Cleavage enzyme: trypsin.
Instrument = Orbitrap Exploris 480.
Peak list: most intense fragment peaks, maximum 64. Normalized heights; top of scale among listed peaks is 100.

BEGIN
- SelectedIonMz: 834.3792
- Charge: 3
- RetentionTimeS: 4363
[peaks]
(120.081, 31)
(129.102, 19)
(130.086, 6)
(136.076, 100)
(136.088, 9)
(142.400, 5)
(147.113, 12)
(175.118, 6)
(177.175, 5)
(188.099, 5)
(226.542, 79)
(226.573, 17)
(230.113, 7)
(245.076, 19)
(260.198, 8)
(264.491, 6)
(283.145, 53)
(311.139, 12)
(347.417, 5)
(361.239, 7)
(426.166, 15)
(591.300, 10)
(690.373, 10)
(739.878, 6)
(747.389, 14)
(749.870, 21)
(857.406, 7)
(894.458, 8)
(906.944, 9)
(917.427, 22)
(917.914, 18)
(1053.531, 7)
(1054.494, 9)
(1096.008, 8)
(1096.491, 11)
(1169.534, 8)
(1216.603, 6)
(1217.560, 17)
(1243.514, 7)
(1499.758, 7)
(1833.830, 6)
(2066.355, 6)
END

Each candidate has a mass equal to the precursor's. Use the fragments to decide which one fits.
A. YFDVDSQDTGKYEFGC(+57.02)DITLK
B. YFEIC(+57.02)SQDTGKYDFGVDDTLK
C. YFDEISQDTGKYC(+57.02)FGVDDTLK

Selected: C, YFDEISQDTGKYC(+57.02)FGVDDTLK. b and y ions matched to peaks: 7 for A, 10 for B and 15 for C.

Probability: 0.99
Annotation: 120.081 (Imm-F), 129.102 (y1-H2O), 130.086 (y1-NH3), 136.076 (Imm-Y), 147.113 (y1), 245.076 (int. DE), 260.198 (y2), 283.145 (a2), 311.139 (b2), 361.239 (y3), 426.166 (b3), 591.300 (y5), 690.373 (y6), 747.389 (y7), 894.458 (y8), 917.427 (y16 2+), 1054.494 (y9), 1096.008 (y19 2+), 1169.534 (y20 2+), 1217.560 (y10), 1833.830 (y16)